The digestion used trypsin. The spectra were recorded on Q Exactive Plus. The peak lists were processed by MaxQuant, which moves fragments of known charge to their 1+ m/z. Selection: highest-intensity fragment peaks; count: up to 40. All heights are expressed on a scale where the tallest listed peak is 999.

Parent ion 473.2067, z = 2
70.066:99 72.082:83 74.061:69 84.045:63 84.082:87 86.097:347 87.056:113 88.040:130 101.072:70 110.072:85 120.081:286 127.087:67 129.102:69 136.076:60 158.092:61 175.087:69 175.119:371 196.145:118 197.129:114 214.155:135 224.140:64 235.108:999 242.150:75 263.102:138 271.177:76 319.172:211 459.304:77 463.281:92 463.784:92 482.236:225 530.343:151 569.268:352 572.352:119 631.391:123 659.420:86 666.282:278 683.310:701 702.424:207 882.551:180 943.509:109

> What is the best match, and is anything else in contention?
1. DFNSYGSR (prob. 99%)

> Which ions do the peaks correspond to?
87.056 imm(N), 88.040 a1, 120.081 imm(F), 136.076 imm(Y), 158.092 y1-NH3, 175.119 y1, 235.108 a2, 263.102 b2, 319.172 y3, 482.236 y4, 569.268 y5, 666.282 y6-NH3, 683.310 y6

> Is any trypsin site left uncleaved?
No, none.

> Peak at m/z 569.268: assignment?
That's y5 at m/z 569.268, in other words the last 5 residues (SYGSR), charge 1+.